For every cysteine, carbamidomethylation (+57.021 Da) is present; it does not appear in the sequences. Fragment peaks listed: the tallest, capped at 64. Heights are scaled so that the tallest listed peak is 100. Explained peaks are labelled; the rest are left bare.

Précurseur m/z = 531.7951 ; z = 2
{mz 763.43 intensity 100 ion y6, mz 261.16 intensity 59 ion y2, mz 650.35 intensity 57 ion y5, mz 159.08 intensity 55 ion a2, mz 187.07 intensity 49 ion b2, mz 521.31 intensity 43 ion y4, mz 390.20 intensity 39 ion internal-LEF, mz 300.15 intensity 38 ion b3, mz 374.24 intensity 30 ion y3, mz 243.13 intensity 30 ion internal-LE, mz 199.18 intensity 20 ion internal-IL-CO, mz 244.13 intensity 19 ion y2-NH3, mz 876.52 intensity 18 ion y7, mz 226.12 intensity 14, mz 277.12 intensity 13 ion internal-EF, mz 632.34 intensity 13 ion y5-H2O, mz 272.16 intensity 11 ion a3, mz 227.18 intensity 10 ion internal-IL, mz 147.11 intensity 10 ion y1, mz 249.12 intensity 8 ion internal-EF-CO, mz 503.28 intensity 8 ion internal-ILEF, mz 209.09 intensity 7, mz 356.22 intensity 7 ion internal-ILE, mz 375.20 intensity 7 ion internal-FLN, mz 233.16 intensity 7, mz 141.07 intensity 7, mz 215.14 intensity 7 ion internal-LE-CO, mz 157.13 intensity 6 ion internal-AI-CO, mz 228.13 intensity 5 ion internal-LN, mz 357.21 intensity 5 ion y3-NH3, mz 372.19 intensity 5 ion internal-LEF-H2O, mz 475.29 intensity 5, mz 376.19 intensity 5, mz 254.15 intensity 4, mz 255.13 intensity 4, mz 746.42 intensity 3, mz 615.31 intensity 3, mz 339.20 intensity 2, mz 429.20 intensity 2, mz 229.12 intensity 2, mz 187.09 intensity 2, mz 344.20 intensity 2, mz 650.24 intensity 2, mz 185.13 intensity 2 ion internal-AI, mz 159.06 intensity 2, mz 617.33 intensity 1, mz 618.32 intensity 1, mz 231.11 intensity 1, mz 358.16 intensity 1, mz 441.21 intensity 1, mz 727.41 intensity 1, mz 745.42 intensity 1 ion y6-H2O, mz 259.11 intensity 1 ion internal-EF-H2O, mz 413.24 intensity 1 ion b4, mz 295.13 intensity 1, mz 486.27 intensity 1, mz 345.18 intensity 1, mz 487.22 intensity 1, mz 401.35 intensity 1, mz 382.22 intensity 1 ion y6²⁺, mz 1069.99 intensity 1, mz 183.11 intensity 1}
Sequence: DAILEFLNK, 99%
Chemical formula: C49H79N11O15 | Theoretical neutral mass: 1061.5757 Da | Explained intensity: 88% | Neutral mass: 1061.576 Da | Stretches of unproven order: D1-A2

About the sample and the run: Proteins were subjected to digestion with trypsin. The fragments were produced by HCD.